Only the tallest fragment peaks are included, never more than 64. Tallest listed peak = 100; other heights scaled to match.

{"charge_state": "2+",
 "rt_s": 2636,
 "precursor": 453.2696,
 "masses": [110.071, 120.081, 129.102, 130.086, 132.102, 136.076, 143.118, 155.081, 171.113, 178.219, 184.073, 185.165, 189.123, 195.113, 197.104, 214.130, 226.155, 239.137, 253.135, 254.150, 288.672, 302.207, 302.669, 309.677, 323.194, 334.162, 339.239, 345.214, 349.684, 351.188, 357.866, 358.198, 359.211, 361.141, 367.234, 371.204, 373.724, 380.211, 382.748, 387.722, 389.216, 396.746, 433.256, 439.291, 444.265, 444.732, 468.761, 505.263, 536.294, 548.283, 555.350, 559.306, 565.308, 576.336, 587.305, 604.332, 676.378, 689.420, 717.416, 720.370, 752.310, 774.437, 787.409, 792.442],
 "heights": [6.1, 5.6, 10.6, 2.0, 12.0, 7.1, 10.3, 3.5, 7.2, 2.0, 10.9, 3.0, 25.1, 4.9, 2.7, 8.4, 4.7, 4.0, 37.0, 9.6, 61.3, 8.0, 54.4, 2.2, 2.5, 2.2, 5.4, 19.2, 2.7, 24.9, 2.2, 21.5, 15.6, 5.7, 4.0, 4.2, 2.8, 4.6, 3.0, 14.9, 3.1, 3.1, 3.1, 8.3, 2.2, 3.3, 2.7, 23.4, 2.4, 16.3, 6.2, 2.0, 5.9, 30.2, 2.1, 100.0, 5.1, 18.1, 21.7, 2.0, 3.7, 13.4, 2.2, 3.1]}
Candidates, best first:
1) GRHPGVIGL: very strong, 99%
Modifications: none | Mass error: +0.4 ppm | Intensity explained: 63% | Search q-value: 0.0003 | Protein: 60 kDa lysophospholipase (ASPG, Q86U10) | Species: Homo sapiens | Precursor neutral mass: 904.525 Da
Assigned peaks: 110.07 imm(H); 132.10 y1; 155.08 int(PG); 171.11 y2-H2O; 189.12 y2; 197.10 b2-NH3; 214.13 b2; 253.14 b5^2+; 254.15 int(PGV); 302.21 y3; 302.67 b6^2+; 323.19 a3; 334.16 b3-NH3; 351.19 b3; 359.21 b7^2+; 367.23 int(PGVI); 387.72 b8^2+; 444.27 p-H2O^2+; 505.26 b5; 555.35 y6; 576.34 a6; 587.31 b6-NH3; 604.33 b6; 689.42 a7; 717.42 b7; 774.44 b8

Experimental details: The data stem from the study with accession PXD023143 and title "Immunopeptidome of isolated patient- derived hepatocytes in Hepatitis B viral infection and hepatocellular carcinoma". Sample organism: Homo sapiens. Experimental condition: extract: HLA-I bound peptides (immunoprecipitation). Protease digestion: not performed. How were the spectra acquired? On Orbitrap Fusion Lumos, using HCD.